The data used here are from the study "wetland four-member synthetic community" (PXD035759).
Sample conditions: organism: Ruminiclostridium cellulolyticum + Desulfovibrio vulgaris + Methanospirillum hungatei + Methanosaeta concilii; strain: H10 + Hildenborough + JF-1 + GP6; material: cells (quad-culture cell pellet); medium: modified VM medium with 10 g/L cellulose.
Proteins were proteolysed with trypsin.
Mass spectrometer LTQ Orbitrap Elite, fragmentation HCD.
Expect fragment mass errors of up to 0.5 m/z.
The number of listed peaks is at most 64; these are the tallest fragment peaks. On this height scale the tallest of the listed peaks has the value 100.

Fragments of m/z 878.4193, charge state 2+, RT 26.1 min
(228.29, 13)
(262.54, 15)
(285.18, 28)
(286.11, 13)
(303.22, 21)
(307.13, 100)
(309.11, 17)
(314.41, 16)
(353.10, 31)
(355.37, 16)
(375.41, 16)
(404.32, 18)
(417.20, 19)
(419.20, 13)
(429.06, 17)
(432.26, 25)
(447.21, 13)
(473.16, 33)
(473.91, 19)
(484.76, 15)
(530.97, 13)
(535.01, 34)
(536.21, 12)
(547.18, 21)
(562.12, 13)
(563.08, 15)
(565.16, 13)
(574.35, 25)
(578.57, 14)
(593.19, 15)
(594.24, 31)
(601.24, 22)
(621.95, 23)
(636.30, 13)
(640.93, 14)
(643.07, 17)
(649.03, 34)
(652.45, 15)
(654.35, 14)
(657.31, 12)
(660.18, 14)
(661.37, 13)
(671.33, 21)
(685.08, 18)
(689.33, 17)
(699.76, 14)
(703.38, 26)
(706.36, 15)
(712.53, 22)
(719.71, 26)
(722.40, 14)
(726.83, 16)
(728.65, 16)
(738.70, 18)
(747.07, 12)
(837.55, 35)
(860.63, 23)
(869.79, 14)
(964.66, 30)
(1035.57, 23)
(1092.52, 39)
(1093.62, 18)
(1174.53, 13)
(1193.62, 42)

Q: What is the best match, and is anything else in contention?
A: INSTM[Oxidation]TGAFNEGITGAR
Probability: 99%

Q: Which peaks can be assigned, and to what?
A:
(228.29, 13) none
(262.54, 15) none
(285.18, 28) y3-H2O
(286.11, 13) none
(303.22, 21) y3
(307.13, 100) none
(309.11, 17) none
(314.41, 16) none
(353.10, 31) none
(355.37, 16) none
(375.41, 16) none
(404.32, 18) y4
(417.20, 19) none
(419.20, 13) none
(429.06, 17) none
(432.26, 25) none
(447.21, 13) none
(473.16, 33) none
(473.91, 19) none
(484.76, 15) none
(530.97, 13) none
(535.01, 34) none
(536.21, 12) none
(547.18, 21) none
(562.12, 13) none
(563.08, 15) none
(565.16, 13) none
(574.35, 25) y6
(578.57, 14) none
(593.19, 15) none
(594.24, 31) none
(601.24, 22) none
(621.95, 23) none
(636.30, 13) a6
(640.93, 14) none
(643.07, 17) none
(649.03, 34) none
(652.45, 15) none
(654.35, 14) none
(657.31, 12) none
(660.18, 14) none
(661.37, 13) none
(671.33, 21) none
(685.08, 18) none
(689.33, 17) none
(699.76, 14) none
(703.38, 26) y7 or b7-H2O
(706.36, 15) none
(712.53, 22) none
(719.71, 26) none
(722.40, 14) none
(726.83, 16) none
(728.65, 16) none
(738.70, 18) none
(747.07, 12) none
(837.55, 35) none
(860.63, 23) none
(869.79, 14) none
(964.66, 30) y9
(1035.57, 23) y10
(1092.52, 39) y11
(1093.62, 18) y11 13C
(1174.53, 13) none
(1193.62, 42) y12

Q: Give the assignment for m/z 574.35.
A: m/z 574.35 = y6; the last 6 residues (GITGAR), charge 1+.